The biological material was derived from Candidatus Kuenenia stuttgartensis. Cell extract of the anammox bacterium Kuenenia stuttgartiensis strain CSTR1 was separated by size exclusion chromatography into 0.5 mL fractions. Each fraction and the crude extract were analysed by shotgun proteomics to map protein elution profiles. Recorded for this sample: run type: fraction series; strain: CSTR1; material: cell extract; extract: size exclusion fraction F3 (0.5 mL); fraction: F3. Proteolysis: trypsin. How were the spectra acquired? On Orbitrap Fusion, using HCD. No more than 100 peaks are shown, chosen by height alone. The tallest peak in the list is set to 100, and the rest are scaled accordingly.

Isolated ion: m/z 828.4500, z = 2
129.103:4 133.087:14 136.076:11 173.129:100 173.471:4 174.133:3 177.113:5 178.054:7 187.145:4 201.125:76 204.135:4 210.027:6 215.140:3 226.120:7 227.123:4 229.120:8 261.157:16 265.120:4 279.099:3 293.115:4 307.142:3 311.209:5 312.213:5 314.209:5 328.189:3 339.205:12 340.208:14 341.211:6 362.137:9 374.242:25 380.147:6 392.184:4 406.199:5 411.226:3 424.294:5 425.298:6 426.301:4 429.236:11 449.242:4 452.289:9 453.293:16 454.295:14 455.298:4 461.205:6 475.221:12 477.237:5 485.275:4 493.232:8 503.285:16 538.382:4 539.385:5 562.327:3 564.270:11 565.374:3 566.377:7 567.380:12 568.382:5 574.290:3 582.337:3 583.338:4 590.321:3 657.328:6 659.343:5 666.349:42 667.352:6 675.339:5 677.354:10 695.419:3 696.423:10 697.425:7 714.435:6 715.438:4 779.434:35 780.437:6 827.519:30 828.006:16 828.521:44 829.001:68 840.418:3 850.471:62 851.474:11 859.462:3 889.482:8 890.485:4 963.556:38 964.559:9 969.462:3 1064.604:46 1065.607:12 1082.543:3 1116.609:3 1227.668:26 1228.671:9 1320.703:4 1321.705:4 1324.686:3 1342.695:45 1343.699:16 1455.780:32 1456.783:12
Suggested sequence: TVIDYTLAIYELGGK 0.99
Mods: none; Molecular formula: C77H122N16O24; Monoisotopic mass: 1654.8818 Da; Intensity explained: 62%; Bond coverage: 12 of 14; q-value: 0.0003; Measured neutral mass: 1654.885 Da; Residues the ladder does not order: T1-V2, G14-K15
Fragment matches: 129.10 (y1-18), 136.08 (imm Y), 173.13 (a2), 174.13 (a2 isotope), 187.15 (internal TL-28), 201.13 (b2), 204.14 (y2), 215.14 (internal TL), 229.12 (internal ID), 261.16 (y3), 265.12 (internal YT), 279.10 (internal DY), 293.12 (internal YE), 314.21 (b3), 328.19 (internal VID), 362.14 (internal DYT-18), 374.24 (y4), 380.15 (internal DYT), 392.18 (internal IDY), 406.20 (internal IYE), 411.23 (b4-18), 429.24 (b4), 449.24 (internal YTLA), 477.24 (internal AIYE), 485.28 (y5-18), 493.23 (internal IDYT), 503.29 (y5), 574.29 (b5-18), 666.35 (y6), 667.35 (y6 isotope), 675.34 (b6-18), 779.43 (y7), 780.44 (y7 isotope), 850.47 (y8), 851.47 (y8 isotope), 859.46 (b8-18), 963.56 (y9), 964.56 (y9 isotope), 1064.60 (y10), 1065.61 (y10 isotope), 1227.67 (y11), 1228.67 (y11 isotope), 1324.69 (y12-18), 1342.70 (y12), 1343.70 (y12 isotope), 1455.78 (y13), 1456.78 (y13 isotope)